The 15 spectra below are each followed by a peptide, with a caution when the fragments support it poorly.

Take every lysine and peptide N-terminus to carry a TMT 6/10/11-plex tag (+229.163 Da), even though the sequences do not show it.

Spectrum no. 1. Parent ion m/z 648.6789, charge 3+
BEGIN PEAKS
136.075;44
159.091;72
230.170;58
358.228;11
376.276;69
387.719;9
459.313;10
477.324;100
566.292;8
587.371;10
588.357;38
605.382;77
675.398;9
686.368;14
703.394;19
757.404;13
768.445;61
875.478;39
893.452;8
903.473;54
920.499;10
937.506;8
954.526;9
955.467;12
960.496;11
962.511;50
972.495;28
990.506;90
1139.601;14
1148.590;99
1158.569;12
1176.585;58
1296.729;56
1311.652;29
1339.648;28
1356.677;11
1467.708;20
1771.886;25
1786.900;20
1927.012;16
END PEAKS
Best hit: SRTEAESWYQTK, 99%
PTMs: only the fixed ones | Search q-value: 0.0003
Identified fragments: 376.276: y(1), 477.324: y(2), 605.382: y(3), 768.445: y(4), 954.526: y(5), 703.394: b(4), 387.719: b(5)++, 903.473: b(6), 990.506: b(7), 1176.585: b(8), 1339.648: b(9), 1467.708: b(10), 459.313: y(2)-H2O, 587.371: y(3)-H2O, 588.357: y(3)-NH3, 937.506: y(5)-NH3, 686.368: b(4)-NH3, 757.404: b(5)-NH3, 972.495: b(7)-H2O, 1158.569: b(8)-H2O, 675.398: a(4), 875.478: a(6), 962.511: a(7), 1148.590: a(8), 1311.652: a(9), 136.075: Y immonium, 159.091: W immonium, 230.170: cleaved tag

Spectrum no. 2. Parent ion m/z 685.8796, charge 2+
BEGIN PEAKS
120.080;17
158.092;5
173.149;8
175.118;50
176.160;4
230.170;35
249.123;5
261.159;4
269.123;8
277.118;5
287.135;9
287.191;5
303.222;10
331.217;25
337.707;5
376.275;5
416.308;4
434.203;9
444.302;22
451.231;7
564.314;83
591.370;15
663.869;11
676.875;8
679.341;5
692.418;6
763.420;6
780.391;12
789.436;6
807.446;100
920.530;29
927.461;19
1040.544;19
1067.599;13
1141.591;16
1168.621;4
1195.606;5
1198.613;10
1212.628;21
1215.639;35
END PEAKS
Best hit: TLFTDLFER, 99%
PTMs: only the fixed ones | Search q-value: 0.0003
Identified fragments: 175.118: y(1), 451.231: y(3), 564.314: y(4), 679.341: y(5), 780.391: y(6), 927.461: y(7), 1040.544: y(8), 331.217: b(1), 444.302: b(2), 591.370: b(3), 692.418: b(4), 807.446: b(5), 920.530: b(6), 1067.599: b(7), 158.092: y(1)-NH3, 287.135: y(2)-NH3, 434.203: y(3)-NH3, 789.436: b(5)-H2O, 303.222: a(1), 416.308: a(2), 676.875: parent-H2O++, 249.123: internal-FT, 261.159: internal-LF, 277.118: internal-FE, 120.080: F immonium, 230.170: cleaved tag

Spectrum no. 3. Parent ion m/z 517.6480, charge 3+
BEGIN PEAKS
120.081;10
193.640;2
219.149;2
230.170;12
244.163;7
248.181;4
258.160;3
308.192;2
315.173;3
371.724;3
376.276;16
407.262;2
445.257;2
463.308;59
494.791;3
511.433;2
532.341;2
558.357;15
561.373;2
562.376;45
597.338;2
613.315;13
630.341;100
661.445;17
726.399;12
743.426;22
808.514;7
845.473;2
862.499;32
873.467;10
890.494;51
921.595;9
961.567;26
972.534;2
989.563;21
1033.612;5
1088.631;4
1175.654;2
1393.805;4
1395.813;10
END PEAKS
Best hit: REDLFVVSK, 99%
PTMs: only the fixed ones | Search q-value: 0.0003
Identified fragments: 376.276: y(1), 463.308: y(2), 562.376: y(3), 661.445: y(4), 808.514: y(5), 921.595: y(6), 193.640: b(1)++, 258.160: b(2)++, 630.341: b(3), 743.426: b(4), 890.494: b(5), 989.563: b(6), 1088.631: b(7), 1175.654: b(8), 613.315: b(3)-NH3, 726.399: b(4)-NH3, 873.467: b(5)-NH3, 972.534: b(6)-NH3, 862.499: a(5), 961.567: a(6), 120.081: F immonium, 230.170: cleaved tag

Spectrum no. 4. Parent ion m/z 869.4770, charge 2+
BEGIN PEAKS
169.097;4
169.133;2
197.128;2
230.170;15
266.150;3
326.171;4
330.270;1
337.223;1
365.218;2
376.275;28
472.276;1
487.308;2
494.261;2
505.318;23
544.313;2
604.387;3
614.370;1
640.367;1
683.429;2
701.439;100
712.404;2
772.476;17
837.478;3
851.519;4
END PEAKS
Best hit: SM[Oxidation]AEDTINAAIK, 60%
Identified fragments: 376.275: y(1), 837.478: parent-CH4SO++, 230.170: cleaved tag

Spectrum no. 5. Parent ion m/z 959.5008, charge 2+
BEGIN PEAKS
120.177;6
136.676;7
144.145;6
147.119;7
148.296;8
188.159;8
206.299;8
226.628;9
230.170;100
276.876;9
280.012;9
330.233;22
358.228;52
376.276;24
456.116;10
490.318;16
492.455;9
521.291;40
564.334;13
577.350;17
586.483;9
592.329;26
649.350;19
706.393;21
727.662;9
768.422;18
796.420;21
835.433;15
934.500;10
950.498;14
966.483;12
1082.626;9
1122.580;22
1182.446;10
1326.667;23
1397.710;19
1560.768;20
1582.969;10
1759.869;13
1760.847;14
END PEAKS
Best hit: QYAGFSTVEESNK, 99%
PTMs: only the fixed ones | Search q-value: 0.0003
Identified fragments: 376.276: y(1), 490.318: y(2), 577.350: y(3), 706.393: y(4), 835.433: y(5), 934.500: y(6), 1122.580: y(8), 1326.667: y(10), 1397.710: y(11), 1560.768: y(12), 358.228: b(1), 521.291: b(2), 592.329: b(3), 649.350: b(4), 796.420: b(5), 966.483: b(7)-H2O, 330.233: a(1), 564.334: a(3), 768.422: a(5), 950.498: parent-H2O++, 230.170: cleaved tag

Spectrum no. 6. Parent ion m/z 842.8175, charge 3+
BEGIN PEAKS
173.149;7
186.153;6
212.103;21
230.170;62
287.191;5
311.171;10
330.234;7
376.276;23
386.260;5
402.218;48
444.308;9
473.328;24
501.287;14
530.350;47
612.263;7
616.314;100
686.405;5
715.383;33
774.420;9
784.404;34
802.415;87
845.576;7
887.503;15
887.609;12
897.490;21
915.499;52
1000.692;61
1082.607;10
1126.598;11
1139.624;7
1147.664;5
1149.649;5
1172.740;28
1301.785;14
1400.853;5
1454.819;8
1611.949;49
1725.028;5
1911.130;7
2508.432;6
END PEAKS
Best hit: GDVDVSLPNVEGDLKGPK, 99%
PTMs: only the fixed ones | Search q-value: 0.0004
Identified fragments: 376.276: y(1), 473.328: y(2), 530.350: y(3), 887.609: y(4), 444.308: y(4)++, 1000.692: y(5), 1172.740: y(7), 1301.785: y(8), 1400.853: y(9), 1611.949: y(11), 1725.028: y(12), 1911.130: y(14), 287.191: b(1), 402.218: b(2), 501.287: b(3), 616.314: b(4), 715.383: b(5), 802.415: b(6), 915.499: b(7), 1126.598: b(9), 784.404: b(6)-H2O, 897.490: b(7)-H2O, 774.420: a(6), 887.503: a(7), 212.103: internal-PN, 311.171: internal-PNV, 612.263: internal-PNVEGD, 230.170: cleaved tag

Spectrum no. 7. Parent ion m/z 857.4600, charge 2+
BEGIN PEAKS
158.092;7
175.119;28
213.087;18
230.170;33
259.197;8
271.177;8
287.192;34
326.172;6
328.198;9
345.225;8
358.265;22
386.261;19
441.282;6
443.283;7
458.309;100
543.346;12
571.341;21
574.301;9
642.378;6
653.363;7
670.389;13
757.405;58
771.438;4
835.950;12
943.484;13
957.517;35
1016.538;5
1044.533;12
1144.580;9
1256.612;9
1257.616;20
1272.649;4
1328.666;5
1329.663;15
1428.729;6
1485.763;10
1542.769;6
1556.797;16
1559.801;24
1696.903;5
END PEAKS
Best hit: GVGQADWTPDLGLR, 99%
PTMs: only the fixed ones | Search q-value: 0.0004
Identified fragments: 175.119: y(1), 345.225: y(3), 458.309: y(4), 670.389: y(6), 771.438: y(7), 957.517: y(8), 1328.666: y(12), 287.192: b(1), 386.261: b(2), 443.283: b(3), 571.341: b(4), 642.378: b(5), 757.405: b(6), 943.484: b(7), 1044.533: b(8), 1256.612: b(10), 158.092: y(1)-NH3, 271.177: y(2)-NH3, 328.198: y(3)-NH3, 441.282: y(4)-NH3, 653.363: y(6)-NH3, 259.197: a(1), 358.265: a(2), 543.346: a(4), 1016.538: a(8), 213.087: internal-PD, 326.172: internal-PDL, 230.170: cleaved tag

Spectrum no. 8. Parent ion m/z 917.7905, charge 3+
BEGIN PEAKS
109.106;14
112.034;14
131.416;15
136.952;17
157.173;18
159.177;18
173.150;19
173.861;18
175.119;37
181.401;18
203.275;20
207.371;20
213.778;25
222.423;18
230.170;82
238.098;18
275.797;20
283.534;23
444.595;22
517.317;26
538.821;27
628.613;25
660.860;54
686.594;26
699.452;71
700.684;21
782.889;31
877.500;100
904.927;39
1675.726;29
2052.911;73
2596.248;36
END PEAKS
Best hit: TSVSKDEDEDEDEDVQAILR, 90%
PTMs: only the fixed ones | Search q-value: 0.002
Identified fragments: 175.119: y(1), 699.452: y(6), 1675.726: y(14), 517.317: b(3), 538.821: b(6)++, 660.860: b(8)++, 782.889: b(10)++, 904.927: b(12)++, 2052.911: b(14), 230.170: cleaved tag

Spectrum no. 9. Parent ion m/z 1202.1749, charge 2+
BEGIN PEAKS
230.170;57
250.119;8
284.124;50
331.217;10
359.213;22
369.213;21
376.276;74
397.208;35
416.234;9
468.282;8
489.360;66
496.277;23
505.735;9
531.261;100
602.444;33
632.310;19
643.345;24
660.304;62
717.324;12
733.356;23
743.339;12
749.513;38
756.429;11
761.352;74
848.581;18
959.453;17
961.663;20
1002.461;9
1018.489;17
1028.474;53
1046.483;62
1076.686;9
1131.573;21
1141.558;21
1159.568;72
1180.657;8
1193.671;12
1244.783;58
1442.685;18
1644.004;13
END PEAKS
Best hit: EGDETPTSIPADIVFIIK, 99%
PTMs: only the fixed ones | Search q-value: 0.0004
Identified fragments: 376.276: y(1), 489.360: y(2), 602.444: y(3), 749.513: y(4), 848.581: y(5), 961.663: y(6), 1076.686: y(7), 1244.783: y(9), 359.213: b(1), 416.234: b(2), 531.261: b(3), 660.304: b(4), 761.352: b(5), 959.453: b(7), 1046.483: b(8), 1159.568: b(9), 1442.685: b(12), 743.339: b(5)-H2O, 1028.474: b(8)-H2O, 1141.558: b(9)-H2O, 331.217: a(1), 632.310: a(4), 733.356: a(5), 1018.489: a(8), 1131.573: a(9), 1193.671: parent-NH3++, 284.124: internal-PAD, 369.213: internal-SIPA, 397.208: internal-IPAD, 496.277: internal-PTSIP, 643.345: internal-PADIVF, 230.170: cleaved tag

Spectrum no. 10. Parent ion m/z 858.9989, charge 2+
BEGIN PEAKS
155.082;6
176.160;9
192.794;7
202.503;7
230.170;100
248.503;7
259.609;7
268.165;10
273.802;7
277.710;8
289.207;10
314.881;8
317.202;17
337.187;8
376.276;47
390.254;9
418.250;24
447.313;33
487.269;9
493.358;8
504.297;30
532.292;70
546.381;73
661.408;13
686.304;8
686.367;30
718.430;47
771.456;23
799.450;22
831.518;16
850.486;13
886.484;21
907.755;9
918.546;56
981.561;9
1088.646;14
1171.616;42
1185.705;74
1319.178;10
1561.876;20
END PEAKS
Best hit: STNPGISIGDVAK, 99%
PTMs: only the fixed ones | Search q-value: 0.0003
Identified fragments: 376.276: y(1), 447.313: y(2), 546.381: y(3), 661.408: y(4), 718.430: y(5), 831.518: y(6), 918.546: y(7), 1088.646: y(9), 1185.705: y(10), 317.202: b(1), 418.250: b(2), 532.292: b(3), 686.367: b(5), 799.450: b(6), 886.484: b(7), 1171.616: b(10), 981.561: b(8)-H2O, 289.207: a(1), 390.254: a(2), 504.297: a(3), 771.456: a(6), 850.486: parent-NH3++, 155.082: internal-PG, 268.165: internal-PGI, 230.170: cleaved tag

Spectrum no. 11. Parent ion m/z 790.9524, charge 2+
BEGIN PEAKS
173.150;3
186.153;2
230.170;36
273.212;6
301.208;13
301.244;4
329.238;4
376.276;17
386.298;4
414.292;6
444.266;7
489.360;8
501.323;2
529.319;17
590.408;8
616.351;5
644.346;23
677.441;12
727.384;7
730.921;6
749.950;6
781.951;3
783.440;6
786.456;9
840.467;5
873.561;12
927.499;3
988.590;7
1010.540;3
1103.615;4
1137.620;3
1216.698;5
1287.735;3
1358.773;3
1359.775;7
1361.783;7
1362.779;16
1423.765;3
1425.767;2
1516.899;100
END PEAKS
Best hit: ALDDM[Oxidation]ISTLK, 99%
PTMs: oxidation on M5 | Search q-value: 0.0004
Identified fragments: 376.276: y(1), 489.360: y(2), 590.408: y(3), 677.441: y(4), 301.208: b(1), 414.292: b(2), 529.319: b(3), 644.346: b(4), 873.561: y(6)-CH4SO, 988.590: y(7)-CH4SO, 1103.615: y(8)-CH4SO, 1216.698: y(9)-CH4SO, 727.384: b(5)-CH4SO, 840.467: b(6)-CH4SO, 927.499: b(7)-CH4SO, 273.212: a(1), 386.298: a(2), 501.323: a(3), 616.351: a(4), 781.951: parent-H2O++, 230.170: cleaved tag

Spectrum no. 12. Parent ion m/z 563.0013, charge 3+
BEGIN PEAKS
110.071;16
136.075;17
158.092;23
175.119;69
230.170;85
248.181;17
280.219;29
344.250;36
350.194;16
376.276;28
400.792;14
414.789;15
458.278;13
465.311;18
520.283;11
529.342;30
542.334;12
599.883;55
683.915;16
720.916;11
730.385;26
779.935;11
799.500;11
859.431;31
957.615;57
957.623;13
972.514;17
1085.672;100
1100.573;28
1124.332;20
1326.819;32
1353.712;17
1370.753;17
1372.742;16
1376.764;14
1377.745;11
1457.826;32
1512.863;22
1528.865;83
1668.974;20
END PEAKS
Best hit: KQLEQLQGER, 99%
PTMs: only the fixed ones | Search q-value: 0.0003
Identified fragments: 175.119: y(1), 730.385: y(6), 859.431: y(7), 972.514: y(8), 1100.573: y(9), 414.789: b(3)++, 957.615: b(4), 1085.672: b(5), 599.883: b(6)++, 1326.819: b(7), 158.092: y(1)-NH3, 683.915: b(8)-NH3++, 230.170: cleaved tag

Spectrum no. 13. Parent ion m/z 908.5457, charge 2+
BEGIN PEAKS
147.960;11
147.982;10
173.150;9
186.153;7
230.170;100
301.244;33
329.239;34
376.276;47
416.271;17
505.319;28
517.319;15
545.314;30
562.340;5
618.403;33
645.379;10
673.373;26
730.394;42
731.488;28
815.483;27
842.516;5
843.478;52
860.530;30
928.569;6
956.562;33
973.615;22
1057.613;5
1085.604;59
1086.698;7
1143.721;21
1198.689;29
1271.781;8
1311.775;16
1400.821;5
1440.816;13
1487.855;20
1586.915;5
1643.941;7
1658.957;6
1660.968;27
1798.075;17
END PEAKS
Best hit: VSEQGLIEILEK, 99%
PTMs: only the fixed ones | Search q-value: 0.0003
Identified fragments: 376.276: y(1), 505.319: y(2), 618.403: y(3), 731.488: y(4), 860.530: y(5), 973.615: y(6), 1086.698: y(7), 1143.721: y(8), 1271.781: y(9), 1400.821: y(10), 1487.855: y(11), 329.239: b(1), 416.271: b(2), 545.314: b(3), 673.373: b(4), 730.394: b(5), 843.478: b(6), 956.562: b(7), 1085.604: b(8), 1198.689: b(9), 1311.775: b(10), 1440.816: b(11), 842.516: y(5)-H2O, 301.244: a(1), 517.319: a(3), 645.379: a(4), 815.483: a(6), 928.569: a(7), 1057.613: a(8), 230.170: cleaved tag

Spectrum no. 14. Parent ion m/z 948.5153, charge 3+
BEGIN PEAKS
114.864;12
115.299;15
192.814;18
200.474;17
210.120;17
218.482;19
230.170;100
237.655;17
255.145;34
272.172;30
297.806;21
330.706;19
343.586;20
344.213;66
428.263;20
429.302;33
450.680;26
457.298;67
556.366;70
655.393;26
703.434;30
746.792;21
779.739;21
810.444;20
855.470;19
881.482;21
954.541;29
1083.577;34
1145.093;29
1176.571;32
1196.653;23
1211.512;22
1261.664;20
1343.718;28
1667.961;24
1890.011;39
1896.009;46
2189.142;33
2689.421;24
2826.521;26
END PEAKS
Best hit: NLVFEDNDNKLEVAELNGVPR, 99%
PTMs: only the fixed ones | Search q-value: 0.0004
Identified fragments: 272.172: y(2), 428.263: y(4), 655.393: y(6), 855.470: y(8), 954.541: y(9), 1083.577: y(10), 1196.653: y(11), 1667.961: y(13), 344.213: b(1), 457.298: b(2), 556.366: b(3), 703.434: b(4), 1176.571: b(8), 1890.011: b(12), 2189.142: b(15), 255.145: y(2)-NH3, 429.302: a(2), 230.170: cleaved tag

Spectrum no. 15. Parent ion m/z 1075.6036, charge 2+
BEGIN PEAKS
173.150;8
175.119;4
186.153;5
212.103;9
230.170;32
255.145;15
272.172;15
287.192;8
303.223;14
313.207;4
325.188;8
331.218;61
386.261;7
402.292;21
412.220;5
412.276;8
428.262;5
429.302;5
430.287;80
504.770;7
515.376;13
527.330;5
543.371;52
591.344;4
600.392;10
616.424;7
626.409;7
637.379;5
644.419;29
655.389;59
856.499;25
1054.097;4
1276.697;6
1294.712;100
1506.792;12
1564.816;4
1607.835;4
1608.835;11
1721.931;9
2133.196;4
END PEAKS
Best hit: TVITPDPNLSIDQVGVPR, 99%
PTMs: only the fixed ones | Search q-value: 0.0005
Identified fragments: 175.119: y(1), 272.172: y(2), 428.262: y(4), 527.330: y(5), 655.389: y(6), 1294.712: y(12), 1506.792: y(14), 1607.835: y(15), 331.218: b(1), 430.287: b(2), 543.371: b(3), 644.419: b(4), 856.499: b(6), 255.145: y(2)-NH3, 1276.697: y(12)-H2O, 412.276: b(2)-H2O, 626.409: b(4)-H2O, 303.223: a(1), 402.292: a(2), 515.376: a(3), 616.424: a(4), 212.103: internal-PN, 325.188: internal-PNL, 412.220: internal-PNLS, 230.170: cleaved tag

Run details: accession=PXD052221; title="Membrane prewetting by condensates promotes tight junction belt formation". The biological material was derived from Canis lupus familiaris. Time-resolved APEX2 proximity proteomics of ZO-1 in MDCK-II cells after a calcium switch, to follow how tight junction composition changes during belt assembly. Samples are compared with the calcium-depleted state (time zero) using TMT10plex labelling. Digested with trypsin. Recorded on Orbitrap Fusion Lumos.